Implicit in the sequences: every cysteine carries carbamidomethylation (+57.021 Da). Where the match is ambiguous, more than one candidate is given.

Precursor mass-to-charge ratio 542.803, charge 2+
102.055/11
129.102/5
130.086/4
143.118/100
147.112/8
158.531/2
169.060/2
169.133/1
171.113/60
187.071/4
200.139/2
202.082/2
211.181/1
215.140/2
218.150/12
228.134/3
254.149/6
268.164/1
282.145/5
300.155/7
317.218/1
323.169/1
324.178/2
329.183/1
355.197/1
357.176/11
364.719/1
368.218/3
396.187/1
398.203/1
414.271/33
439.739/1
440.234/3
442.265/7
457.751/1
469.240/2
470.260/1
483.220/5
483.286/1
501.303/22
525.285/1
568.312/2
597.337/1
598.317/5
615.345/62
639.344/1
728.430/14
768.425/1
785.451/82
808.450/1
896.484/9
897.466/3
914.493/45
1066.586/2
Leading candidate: GLEGINSPVAK
Probability: 99%
PTMs: none; Molecular formula: C47H81N13O16; Calculated monoisotopic mass: 1083.5924 Da; Share of listed intensity explained: 93%; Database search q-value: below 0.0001; Protein: Aspartate--tRNA ligase (aspS, Q8XCI7); Protein positions: 360-370; Organism: Escherichia coli; Residues whose order the peaks leave open: G1-L2
Fragment annotation: 102.055 = immonium E; 129.102 = y1-H2O; 130.086 = y1-NH3; 143.118 = a2; 147.112 = y1; 169.060 = EG-H2O internal; 171.113 = b2; 187.071 = EG internal; 200.139 = y2-H2O; 202.082 = NS internal; 218.150 = y2; 228.134 = IN internal; 268.164 = PVA internal; 282.145 = b3-H2O; 300.155 = b3; 317.218 = y3; 329.183 = a4; 355.197 = SPVA internal; 357.176 = b4; 364.719 = y7²⁺; 398.203 = NSPV internal; 414.271 = y4; 442.265 = a5; 457.751 = y9²⁺; 470.260 = b5; 501.303 = y5; 597.337 = y6-H2O; 598.317 = y6-NH3; 615.345 = y6; 728.430 = y7; 768.425 = y8-NH3; 785.451 = y8; 896.484 = y9-H2O; 897.466 = y9-NH3; 914.493 = y9

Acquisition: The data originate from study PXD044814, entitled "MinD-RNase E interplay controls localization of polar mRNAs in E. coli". Origin (species): Escherichia coli. The protease used was trypsin. MS instrument: Q Exactive Plus. The software merged each recognised isotope cluster into one peak at charge 1.